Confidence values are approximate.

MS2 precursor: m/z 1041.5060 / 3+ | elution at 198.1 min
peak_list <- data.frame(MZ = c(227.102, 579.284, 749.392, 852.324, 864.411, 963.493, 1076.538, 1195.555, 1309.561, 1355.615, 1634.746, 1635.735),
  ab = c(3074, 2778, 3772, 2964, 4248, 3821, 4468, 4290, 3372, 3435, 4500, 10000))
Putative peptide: DTPLHEQIAALLGEPEVDC[Carbamidomethyl]AVDAVGFEAR
How sure: probable, 90%
Runners-up: -
Mods: carbamidomethylation on C19
Formula: C135H212N36O47S
Monoisotopic mass: 3121.5026 Da
Precursor error: -2.1 ppm
Neutral mass: 3121.496 Da
Residues the ladder does not order: D1-A10, L11-E14, P15-V17, D18-A20, A23-V24, G25-R29
Marked peaks:
1634.75,y15
1076.54,b10
864.41,y8
963.49,y9
749.39,y7
1309.56,y12
227.10,internal EP
579.28,y5

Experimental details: The sample analysed here came from Pseudomonas aeruginosa PAO1. Recorded for this sample: material: cells; medium: M9 minimal medium; time: 16 h (mid-log phase). The sample was digested using trypsin. MS used: Q Exactive.